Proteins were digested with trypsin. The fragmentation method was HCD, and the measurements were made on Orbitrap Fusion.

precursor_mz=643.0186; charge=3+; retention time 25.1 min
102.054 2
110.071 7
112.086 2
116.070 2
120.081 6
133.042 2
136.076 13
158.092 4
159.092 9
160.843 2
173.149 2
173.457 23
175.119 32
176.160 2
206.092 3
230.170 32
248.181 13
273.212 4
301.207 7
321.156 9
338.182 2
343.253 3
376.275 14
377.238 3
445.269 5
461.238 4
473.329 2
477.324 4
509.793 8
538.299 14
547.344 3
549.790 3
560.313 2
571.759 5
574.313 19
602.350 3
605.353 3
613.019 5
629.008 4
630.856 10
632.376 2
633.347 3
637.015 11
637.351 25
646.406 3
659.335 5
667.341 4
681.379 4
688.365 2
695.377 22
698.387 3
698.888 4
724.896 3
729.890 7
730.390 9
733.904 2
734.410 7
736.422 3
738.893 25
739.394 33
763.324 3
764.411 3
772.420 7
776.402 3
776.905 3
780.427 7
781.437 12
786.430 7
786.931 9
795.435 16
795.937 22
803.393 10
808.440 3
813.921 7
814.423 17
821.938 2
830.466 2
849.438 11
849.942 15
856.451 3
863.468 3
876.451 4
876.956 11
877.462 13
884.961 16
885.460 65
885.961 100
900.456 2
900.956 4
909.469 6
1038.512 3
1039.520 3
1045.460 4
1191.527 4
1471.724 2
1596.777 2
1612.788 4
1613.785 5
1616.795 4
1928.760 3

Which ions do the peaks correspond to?
y1 +R at 175.119; y2 +Y at 338.182; y4 +SL at 538.299; y5 +E at 667.341; y6 +L at 780.427; y7 +E at 909.469; y8 +E at 1038.512; y9++ +K[TMT6plex] at 698.387; y10++ +A at 733.904; y11++ +C[Carbamidomethyl] at 813.921; b1 +[TMT6plex]-A at 301.207; b2 +C[Carbamidomethyl] at 461.238; b4++ +AK[TMT6plex] at 445.269; b5++ +E at 509.793; b6++ +E at 574.313; b7++ +L at 630.856; b8++ +E at 695.377; b9++ +S at 738.893; b10++ +L at 795.435; y1-NH3 at 158.092; y2-NH3 at 321.156; y10-H2O++ at 724.896; b9-H2O++ at 729.890; b10-H2O++ at 786.430; a1 at 273.212; parent-H2O+++ at 637.015; imm(E) at 102.054; imm(R-NH3) at 112.086; imm(C(cam)) at 133.042; imm(Y) at 136.076; intact tag at 230.170; parent-H2O+++ iso1 at 637.351; y9++ iso1 at 698.888; b9-H2O++ iso1 at 730.390; b9++ iso1 at 739.394; b10-H2O++ iso1 at 786.931; b10++ iso1 at 795.937; y8 iso1 at 1039.520

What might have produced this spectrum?
[TMT6plex]-AC[Carbamidomethyl]AK[TMT6plex]EELESLYR (prob. 0.99)

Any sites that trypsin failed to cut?
The count is 1, after K4.

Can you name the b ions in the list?
b1, b2, b4, b5, b6, b7, b8, b9 and b10.

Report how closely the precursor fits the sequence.
By calculation the m/z is 643.0168, which means an error of +2.8 ppm.